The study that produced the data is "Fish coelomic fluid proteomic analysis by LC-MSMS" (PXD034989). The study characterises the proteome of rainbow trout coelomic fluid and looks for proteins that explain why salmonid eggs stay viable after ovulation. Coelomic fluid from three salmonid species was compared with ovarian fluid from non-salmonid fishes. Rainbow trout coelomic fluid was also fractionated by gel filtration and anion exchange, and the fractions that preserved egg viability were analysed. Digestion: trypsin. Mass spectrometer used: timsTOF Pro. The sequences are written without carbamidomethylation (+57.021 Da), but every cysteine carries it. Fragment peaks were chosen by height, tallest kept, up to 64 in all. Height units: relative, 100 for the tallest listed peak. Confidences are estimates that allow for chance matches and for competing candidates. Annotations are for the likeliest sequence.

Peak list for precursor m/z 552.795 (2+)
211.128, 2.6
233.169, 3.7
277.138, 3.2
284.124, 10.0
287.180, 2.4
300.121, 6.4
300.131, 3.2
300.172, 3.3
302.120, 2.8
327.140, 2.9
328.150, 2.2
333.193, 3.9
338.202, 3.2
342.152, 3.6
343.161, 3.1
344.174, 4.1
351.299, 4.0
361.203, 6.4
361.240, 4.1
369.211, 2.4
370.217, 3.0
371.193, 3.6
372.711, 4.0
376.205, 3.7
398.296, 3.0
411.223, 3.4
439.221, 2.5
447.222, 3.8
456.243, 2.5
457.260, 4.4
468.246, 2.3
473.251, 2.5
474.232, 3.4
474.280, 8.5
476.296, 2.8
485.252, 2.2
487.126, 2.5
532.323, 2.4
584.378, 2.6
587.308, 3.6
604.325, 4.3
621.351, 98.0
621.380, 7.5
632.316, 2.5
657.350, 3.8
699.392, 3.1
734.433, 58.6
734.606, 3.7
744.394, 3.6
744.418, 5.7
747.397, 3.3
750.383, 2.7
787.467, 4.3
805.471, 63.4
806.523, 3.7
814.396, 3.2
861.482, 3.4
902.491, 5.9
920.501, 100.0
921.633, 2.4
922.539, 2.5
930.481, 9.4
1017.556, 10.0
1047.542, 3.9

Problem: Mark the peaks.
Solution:
  920.501 y7
  621.351 y4
  805.471 y6
  734.433 y5
  284.124 internal PDA
  1017.556 y8
  930.481 b8
  474.280 y3
  300.121 b3
  361.203 y2
  902.491 y7-H2O
  457.260 y3-NH3
  604.325 y4-NH3
  344.174 y2-NH3
  447.222 internal DAIF
  744.394 b7
  300.172 internal LW

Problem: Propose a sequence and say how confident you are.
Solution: SPDAIFLWR
How sure: very strong
Close rivals: n/a